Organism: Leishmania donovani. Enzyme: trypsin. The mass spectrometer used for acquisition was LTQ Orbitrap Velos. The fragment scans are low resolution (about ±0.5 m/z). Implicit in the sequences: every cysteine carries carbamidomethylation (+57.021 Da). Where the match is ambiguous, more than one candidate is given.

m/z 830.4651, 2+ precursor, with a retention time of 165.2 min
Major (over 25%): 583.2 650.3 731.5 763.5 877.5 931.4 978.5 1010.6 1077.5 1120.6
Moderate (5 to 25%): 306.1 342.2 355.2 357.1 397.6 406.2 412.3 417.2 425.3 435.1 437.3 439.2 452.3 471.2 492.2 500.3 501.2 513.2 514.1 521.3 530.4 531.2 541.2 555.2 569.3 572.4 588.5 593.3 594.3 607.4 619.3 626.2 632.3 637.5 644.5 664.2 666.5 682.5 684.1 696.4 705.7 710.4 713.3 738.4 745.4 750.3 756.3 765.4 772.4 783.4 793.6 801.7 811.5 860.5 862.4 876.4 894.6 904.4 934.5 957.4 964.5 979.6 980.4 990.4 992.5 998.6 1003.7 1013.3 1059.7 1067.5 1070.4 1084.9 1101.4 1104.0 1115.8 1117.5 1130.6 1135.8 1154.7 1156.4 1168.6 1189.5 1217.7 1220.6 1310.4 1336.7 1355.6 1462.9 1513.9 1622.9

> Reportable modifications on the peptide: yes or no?
The answer is no.

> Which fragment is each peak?
306.1: y_2 +MR | 492.2: y_4 +SV | 593.3: y_5 +T | 650.3: y_6 +G | 763.5: y_7 +L | 877.5: y_8 +N | 439.2: y_8++ | 978.5: y_9 +T | 1077.5: y_10 +V | 342.2: b_3 +LLD | 583.2: b_5 +QL | 682.5: b_6 +V | 783.4: b_7 +T | 1010.6: b_9 +NL | 1067.5: b_10 +G | 1168.6: b_11 +T | 632.3: y_6-H2O | 745.4: y_7-H2O | 860.5: y_8-NH3 | 452.3: b_4-H2O | 765.4: b_7-H2O | 992.5: b_9-H2O | 1336.7: b_13-H2O | 555.2: a_5 | 979.6: y_9 M+1

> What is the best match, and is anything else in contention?
LLDQLVTNLGTSVMR
Confidence: near certain, 99%

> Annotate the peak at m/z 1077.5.
m/z 1077.5 corresponds to y_10, i.e. the last 10 residues (VTNLGTSVMR), charge 1+.

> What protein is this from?
COP-coated vesicle membrane protein erv25, putative (LDBPK_362280, A0A3S7XAW3), residues 207 to 221 (other genes whose proteins hold it: 1).

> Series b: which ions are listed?
b3, b5, b6, b7, b9, b10 and b11.